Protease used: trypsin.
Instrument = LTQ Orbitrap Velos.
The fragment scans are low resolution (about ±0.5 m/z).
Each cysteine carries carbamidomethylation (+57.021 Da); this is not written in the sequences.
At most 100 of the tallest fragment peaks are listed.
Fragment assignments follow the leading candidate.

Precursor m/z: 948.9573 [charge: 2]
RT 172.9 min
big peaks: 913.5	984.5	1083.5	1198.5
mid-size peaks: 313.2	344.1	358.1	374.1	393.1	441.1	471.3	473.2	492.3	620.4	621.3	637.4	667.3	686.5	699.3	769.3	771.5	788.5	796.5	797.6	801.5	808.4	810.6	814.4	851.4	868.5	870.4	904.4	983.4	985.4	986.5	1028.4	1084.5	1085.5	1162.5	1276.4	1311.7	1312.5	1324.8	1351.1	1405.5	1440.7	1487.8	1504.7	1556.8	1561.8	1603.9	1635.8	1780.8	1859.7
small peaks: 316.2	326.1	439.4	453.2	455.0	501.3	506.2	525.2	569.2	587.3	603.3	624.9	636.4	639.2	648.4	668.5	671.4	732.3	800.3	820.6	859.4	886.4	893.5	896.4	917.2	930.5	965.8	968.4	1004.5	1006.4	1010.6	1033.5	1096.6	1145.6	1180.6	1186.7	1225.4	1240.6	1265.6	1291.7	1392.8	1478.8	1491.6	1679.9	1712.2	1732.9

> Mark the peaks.
393.1 y3
492.3 y4
621.3 y5
984.5 y8
1083.5 y9
1198.5 y10
1311.7 y11
1440.7 y12
699.3 b6
814.4 b7
913.5 b8
1028.4 b9
1405.5 b12
1504.7 b13
1635.8 b14
603.3 y5-H2O
851.4 y7-H2O
1180.6 y10-H2O
769.3 y13-H2O 2+
796.5 b7-H2O
1010.6 b9-H2O
671.4 a6
985.4 y8 isotope
1084.5 y9 isotope
1312.5 y11 isotope

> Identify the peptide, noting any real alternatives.
IDLDELDVDTFEVMSR - confident

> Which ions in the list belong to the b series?
b6, b7, b8, b9, b12, b13 and b14.

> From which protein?
protein-synthesizing GTPase (CGC20_7960, A0A504XDD9), residues 31 to 46; number of other genes with the same peptide: 1.

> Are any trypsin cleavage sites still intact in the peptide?
No.